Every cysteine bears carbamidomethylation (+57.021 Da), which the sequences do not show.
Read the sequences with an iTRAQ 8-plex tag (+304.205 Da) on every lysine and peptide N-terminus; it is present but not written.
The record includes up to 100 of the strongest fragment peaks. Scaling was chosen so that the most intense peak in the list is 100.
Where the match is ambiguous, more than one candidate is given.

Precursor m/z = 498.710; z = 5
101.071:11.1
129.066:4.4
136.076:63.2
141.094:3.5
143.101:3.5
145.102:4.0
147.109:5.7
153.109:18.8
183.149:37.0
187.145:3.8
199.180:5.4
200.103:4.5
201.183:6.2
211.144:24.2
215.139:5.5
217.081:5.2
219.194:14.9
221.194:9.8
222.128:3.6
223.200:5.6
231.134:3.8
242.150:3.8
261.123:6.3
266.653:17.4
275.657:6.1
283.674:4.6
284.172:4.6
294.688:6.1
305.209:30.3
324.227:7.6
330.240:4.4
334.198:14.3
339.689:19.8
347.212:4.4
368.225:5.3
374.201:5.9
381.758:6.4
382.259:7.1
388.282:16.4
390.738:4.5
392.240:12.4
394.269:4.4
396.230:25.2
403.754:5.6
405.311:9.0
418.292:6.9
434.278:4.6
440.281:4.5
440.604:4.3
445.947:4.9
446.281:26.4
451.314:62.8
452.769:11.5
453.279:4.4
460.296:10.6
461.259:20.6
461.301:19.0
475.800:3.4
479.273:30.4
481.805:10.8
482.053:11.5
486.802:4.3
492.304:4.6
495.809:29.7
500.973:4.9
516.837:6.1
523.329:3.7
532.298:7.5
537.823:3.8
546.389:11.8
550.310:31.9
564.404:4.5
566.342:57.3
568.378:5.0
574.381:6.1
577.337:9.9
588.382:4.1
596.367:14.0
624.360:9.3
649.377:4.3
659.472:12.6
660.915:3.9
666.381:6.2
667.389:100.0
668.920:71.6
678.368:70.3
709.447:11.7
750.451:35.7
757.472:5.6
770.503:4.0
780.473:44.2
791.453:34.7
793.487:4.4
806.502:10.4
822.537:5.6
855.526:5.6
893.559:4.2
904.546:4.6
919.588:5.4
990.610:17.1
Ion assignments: y(1)+ at 451.314; y(2)+ at 566.342; y(2)++ at 283.674; y(3)+ at 667.389; y(3)++ at 334.198; y(4)+ at 780.473; y(4)++ at 390.738; y(5)+ at 893.559; y(6)+ at 990.610; y(6)++ at 495.809; y(7)++ at 577.337; y(8)++ at 793.487; b(1)+ at 392.240; b(2)+ at 479.273; b(3)+ at 550.310; b(4)+ at 678.368; b(5)+ at 791.453; b(7)++ at 668.920; b(8)++ at 750.451; b(10)++ at 855.526; y(3)-H2O+ at 649.377; y(6)-H2O++ at 486.802; b(2)-H2O+ at 461.259; b(3)-H2O+ at 532.298; int. PI-CO at 183.149; int. IT-CO at 187.145; int. AQ at 200.103; int. PI at 211.144; int. IT at 215.139; int. TD at 217.081; int. QI at 242.150; int. YP at 261.123; int. PII at 324.227; int. IK at 546.389; int. KY at 596.367; int. IIK at 659.472; int. IKY at 709.447; int. IKYP at 806.502; int. IIKY at 822.537; Q immonium at 101.071; Y immonium at 136.076; cleaved tag at 305.209
Peptide call: SSAQIIKYPIITDK
Certainty: 99%
Modifications: only the fixed ones
Formula: C93[13C]21H193N26[15N]3O31
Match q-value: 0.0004
Protein: Large ribosomal subunit protein uL23c (rpl23, A0T0I0)
Protein positions: 10-23

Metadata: Source organism: Phaeodactylum tricornutum. The sample: material: cells. Enzyme used for proteolysis: trypsin. The instrument in this experiment was LTQ Orbitrap Velos.